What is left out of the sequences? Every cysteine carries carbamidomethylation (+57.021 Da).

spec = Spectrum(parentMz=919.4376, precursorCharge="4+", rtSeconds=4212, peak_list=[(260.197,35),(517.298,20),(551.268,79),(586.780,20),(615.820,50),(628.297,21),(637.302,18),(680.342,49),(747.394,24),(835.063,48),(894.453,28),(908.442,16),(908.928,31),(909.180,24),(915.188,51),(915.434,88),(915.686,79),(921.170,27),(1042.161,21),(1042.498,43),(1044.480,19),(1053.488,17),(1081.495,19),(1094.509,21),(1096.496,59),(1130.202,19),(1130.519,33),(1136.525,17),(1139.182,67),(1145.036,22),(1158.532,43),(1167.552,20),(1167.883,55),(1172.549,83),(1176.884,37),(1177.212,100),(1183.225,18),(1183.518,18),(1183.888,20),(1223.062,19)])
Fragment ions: 260.197 (y2 +LK); 517.298 (y4 +EQ); 615.820 (y10²⁺); 680.342 (y11²⁺ +E); 1145.036 (y19²⁺); 835.063 (y21³⁺ +TL); 1042.161 (y26³⁺); 551.268 (b5); 747.394 (b7 +PV); 894.453 (b8 +F); 1172.549 (b10 +YD); 586.780 (b10²⁺); 637.302 (b11²⁺ +T); 1158.532 (b20²⁺); 1223.062 (b21²⁺ +E); 1053.488 (b27³⁺); 1096.496 (b28³⁺ +E); 1139.182 (b29³⁺ +Q); 1176.884 (b30³⁺ +L); 1136.525 (y19-NH3²⁺); 628.297 (b11-H2O²⁺); 915.188 (p-NH3⁴⁺); 915.434 (p-NH3⁴⁺+i); 915.686 (p-NH3⁴⁺+2i); 1042.498 (y26³⁺+i); 1177.212 (b30³⁺+i)
Assignment: AAHRDPVFYDTLGEEAREEEEGIREEEEQLK (very likely)
Elemental formula: C156H240N44O59; Calculated mass: 3673.7132 Da; Intensity explained: 77%; Backbone bonds with an ion: 12 of 30; From protein: MAX gene-associated protein (MGA, Q8IWI9); Protein positions: 1103-1133; Protein's organism: Homo sapiens; Precursor neutral mass: 3673.721 Da; Order not shown by the fragments: A1-D5, P6-V7, Y9-D10, G13-E20, G22-E27

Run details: The sample derives from Homo sapiens. Experimental condition: strain: U2OS; treatment: hydroxyurea; time: 24 h; extract: His10-SUMO-2 conjugate purification (denaturing). Digestion enzyme: trypsin. Fragmented by HCD.